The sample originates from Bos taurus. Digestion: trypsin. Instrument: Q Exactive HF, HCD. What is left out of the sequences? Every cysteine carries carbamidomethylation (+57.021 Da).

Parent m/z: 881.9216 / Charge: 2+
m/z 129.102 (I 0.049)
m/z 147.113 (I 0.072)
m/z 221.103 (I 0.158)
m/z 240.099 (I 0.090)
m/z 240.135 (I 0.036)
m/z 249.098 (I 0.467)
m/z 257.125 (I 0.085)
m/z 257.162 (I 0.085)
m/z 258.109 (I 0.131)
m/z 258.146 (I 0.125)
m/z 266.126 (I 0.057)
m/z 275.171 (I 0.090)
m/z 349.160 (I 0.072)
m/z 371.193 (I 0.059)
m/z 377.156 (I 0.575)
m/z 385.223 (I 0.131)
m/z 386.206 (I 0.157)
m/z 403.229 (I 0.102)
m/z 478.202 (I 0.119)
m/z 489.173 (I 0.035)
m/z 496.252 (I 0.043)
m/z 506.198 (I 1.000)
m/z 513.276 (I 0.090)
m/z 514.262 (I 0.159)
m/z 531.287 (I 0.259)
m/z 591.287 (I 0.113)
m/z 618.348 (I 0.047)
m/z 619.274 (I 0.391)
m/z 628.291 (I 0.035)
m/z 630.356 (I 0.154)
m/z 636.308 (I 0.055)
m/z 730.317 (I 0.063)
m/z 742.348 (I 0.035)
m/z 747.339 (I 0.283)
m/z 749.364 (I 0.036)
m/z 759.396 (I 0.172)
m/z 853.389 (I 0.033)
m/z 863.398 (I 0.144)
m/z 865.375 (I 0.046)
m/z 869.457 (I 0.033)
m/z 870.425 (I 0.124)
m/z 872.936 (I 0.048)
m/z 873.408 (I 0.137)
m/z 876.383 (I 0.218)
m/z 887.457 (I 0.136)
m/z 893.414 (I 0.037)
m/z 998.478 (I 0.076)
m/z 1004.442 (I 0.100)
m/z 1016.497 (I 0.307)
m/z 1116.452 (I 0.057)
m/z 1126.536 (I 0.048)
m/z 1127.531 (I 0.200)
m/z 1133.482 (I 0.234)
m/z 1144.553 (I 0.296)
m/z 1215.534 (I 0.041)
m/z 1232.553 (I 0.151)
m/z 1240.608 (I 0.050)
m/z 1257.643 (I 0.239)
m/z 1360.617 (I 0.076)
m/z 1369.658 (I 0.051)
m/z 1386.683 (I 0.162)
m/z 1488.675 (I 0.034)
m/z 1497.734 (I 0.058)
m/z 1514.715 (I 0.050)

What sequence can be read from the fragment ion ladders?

The 2+ precursor ion, m/z 881.9216, has neutral mass 1761.829 Da.

For the y series, read from the C-terminus and start from water plus a proton (19.018):
y1 147.113: +128.095 = K
y2 275.171: +128.058 = Q
y3 403.229: +128.058 = Q
y4 531.287: +128.058 = Q
y5 630.356: +99.069 = V
y6 759.396: +129.040 = E
y7 887.457: +128.061 = Q
y8 1016.497: +129.040 = E
y9 1144.553: +128.056 = Q
y10 1257.643: +113.090 = L/I
y11 1386.683: +129.040 = E
From the final y ion to the full peptide (MH+): 376.15 = a gap, not read here

The b-ion series, read from the N-terminus, with a start of 1.007 (one proton):
b2 249.098: +248.091 = a gap that may be M(+15.99) + T (this step gives no order)
b3 377.156: +128.058 = Q
b4 506.198: +129.042 = E
b6 747.339: +241.141 = a gap that may be L/I + Q (this step gives no order)
b7 876.383: +129.044 = E
b8 1004.442: +128.059 = Q
b9 1133.482: +129.040 = E
b10 1232.553: +99.071 = V
b11 1360.617: +128.064 = Q
b12 1488.675: +128.058 = Q
Beyond the last b ion, up to the whole peptide (MH+, less water): 256.15 = a gap that may be K + Q (this step gives no order)

What the steps support is [gap 248.091]QELQEQEVQQQK; they leave the rest open. Read L as L or I.

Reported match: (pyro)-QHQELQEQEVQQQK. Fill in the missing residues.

248.091 = (pyro)-QH (calculated 248.091)
Total: 1761.828 Da calculated, 1761.829 Da from the precursor.

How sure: very strong
Identified fragments:
b4	506.198
b3	377.156
b2	249.098
y8	1016.497
y9	1144.553
b6	747.339
y4	531.287
y10	1257.643
b9	1133.482
b7	876.383
y9-NH3	1127.531
y6	759.396
y11	1386.683
y4-NH3	514.262
a2	221.103
y3-NH3	386.206
y5	630.356
b10	1232.553
precursor-NH3++	873.408
y7	887.457
int. QE	258.109
y2-NH3	258.146
y7-NH3	870.425
a4	478.202
y3	403.229
b8	1004.442
y4-H2O	513.276
int. QE-H2O	240.099
y2	275.171
y2-H2O	257.162
int. QQ	257.125
b11	1360.617
y1	147.113
a3	349.160
b6-NH3	730.317
int. QEL	371.193
int. HQ	266.126
b9-NH3	1116.452
y11-NH3	1369.658
y10-NH3	1240.608
y1-H2O	129.102
y9-H2O	1126.536
b10-NH3	1215.534
y12-NH3++	749.364
b4-NH3	489.173
b12	1488.675